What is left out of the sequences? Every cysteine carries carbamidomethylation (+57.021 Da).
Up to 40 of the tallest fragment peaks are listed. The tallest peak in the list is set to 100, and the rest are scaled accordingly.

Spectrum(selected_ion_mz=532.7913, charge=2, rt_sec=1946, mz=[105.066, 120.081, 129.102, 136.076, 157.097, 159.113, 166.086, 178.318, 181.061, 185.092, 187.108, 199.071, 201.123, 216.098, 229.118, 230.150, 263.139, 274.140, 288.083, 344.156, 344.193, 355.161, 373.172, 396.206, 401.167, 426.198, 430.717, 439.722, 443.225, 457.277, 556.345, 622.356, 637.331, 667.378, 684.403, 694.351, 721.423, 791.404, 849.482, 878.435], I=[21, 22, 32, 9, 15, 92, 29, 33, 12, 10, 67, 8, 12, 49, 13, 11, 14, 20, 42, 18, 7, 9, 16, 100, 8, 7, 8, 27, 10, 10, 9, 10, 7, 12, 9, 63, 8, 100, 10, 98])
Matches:
#1 SQQVNTKIF, 0.99
PTMs: none | Elemental formula: C47H77N13O15 | Calculated mass: 1063.5662 Da | Precursor error: +1.7 ppm | Intensity explained: 16% | Cleavages seen: 4 of 8 | Protein match: Alpha-2-macroglobulin (A2M, Q7SIH1) | Residues: 301-309 | Species: Bos taurus | Precursor neutral mass: 1063.568 Da
Annotated peaks: imm F = 120.08 | y1+ = 166.09 | b2-NH3+ = 199.07 | b2+ = 216.10 | b3+ = 344.16 | b4-NH3+ = 426.20 | b4+ = 443.23 | y5+ = 622.36 | y6+ = 721.42 | y7+ = 849.48

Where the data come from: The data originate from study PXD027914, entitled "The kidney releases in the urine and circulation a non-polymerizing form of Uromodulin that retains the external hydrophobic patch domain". Sample source (organism): Homo sapiens. Peptides were produced with chymotrypsin as the protease. Fragmentation technique: HCD.